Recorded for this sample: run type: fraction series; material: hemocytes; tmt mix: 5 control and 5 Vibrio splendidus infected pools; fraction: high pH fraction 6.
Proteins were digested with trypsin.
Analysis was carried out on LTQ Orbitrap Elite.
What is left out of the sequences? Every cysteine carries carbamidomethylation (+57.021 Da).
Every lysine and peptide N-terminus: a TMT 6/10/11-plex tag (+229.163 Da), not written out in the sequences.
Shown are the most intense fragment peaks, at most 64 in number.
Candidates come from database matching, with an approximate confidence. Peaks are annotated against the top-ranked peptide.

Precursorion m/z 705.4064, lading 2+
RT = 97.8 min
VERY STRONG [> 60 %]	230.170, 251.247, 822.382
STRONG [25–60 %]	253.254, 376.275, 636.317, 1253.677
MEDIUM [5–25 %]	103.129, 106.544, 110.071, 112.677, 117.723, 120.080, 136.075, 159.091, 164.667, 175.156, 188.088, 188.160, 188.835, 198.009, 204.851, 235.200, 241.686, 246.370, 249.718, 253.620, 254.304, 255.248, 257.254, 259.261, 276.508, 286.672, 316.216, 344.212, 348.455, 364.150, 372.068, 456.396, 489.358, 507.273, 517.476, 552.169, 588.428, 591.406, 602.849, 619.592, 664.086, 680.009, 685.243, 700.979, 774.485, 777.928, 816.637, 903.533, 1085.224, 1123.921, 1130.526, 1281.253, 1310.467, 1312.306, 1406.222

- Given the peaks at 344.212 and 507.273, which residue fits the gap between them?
  The gap is 163.061, which matches tyrosine (Y), residue mass 163.063.

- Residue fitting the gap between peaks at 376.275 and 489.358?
  gap=113.083; residue=leucine or isoleucine (L/I); residue mass=113.084

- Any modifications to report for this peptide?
  Negative.

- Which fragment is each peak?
  * 376.275 = y1
* 489.358 = y2
* 588.428 = y3
* 774.485 = y5
* 903.533 = y6
* 344.212 = b1
* 507.273 = b2
* 636.317 = b3
* 822.382 = b5
* 316.216 = a1
* 364.150 = internal-YEA
* 136.075 = Y immonium
* 230.170 = intact tag

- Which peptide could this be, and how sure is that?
  NYEADVLK
Confidence in the match: high, 99%